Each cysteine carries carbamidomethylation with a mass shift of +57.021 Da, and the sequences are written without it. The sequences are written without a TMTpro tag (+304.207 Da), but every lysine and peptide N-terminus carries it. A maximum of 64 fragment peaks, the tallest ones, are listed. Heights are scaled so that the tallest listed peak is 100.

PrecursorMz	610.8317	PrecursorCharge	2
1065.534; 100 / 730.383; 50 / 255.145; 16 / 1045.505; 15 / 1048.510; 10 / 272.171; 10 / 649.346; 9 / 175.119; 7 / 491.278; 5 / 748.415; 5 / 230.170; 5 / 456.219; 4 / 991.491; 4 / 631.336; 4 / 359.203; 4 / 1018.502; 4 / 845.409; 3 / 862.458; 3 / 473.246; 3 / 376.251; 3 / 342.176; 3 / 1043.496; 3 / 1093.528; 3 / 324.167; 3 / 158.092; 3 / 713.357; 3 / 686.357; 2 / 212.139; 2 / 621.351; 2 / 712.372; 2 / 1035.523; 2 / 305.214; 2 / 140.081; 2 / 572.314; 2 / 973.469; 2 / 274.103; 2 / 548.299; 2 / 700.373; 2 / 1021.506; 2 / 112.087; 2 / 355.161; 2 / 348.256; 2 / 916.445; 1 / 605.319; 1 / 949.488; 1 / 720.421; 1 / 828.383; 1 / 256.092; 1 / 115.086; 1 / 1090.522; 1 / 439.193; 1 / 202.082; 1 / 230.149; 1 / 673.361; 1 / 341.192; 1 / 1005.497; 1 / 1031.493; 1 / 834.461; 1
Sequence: ADGTVNSPR
Estimated confidence: 0.99
Mods: only the fixed ones; Elemental formula: C44[13C]7H86N14[15N]2O18; Calculated monoisotopic mass: 1219.6482 Da; Mass error: +0.6 ppm; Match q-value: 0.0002; Protein: TBC1 domain family member 4 (Tbc1d4, Q8BYJ6); Location: 270-278; Stretches of unproven order: none
Assigned peaks: 112.087: immonium R-NH3, 158.092: y1-NH3+, 175.119: y1+, 202.082: int NS, 255.145: y2-NH3+, 256.092: int DGT-H2O, 272.171: y2+, 274.103: int DGT, 305.214: cleaved tag, 341.192: y3-H2O+, 342.176: y3-NH3+, 348.256: a1+, 359.203: y3+, 376.251: b1+, 456.219: y4-NH3+, 473.246: y4+, 491.278: b2+, 548.299: b3+, 572.314: y5+, 621.351: a4+, 631.336: b4-H2O+, 649.346: b4+, 673.361: y6+, 712.372: y7-H2O+, 713.357: y7-NH3+, 720.421: a5+, 730.383: y7+, 748.415: b5+, 828.383: y8-NH3+, 834.461: a6+, 845.409: y8+, 862.458: b6+, 949.488: b7+

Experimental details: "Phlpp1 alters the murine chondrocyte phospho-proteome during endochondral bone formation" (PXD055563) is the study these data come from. This one is from Mus musculus. Recorded for this sample: material: chondrocytes; extract: total protein (unenriched); fraction: 03. Protease used: trypsin. MS instrument: Orbitrap Fusion Lumos.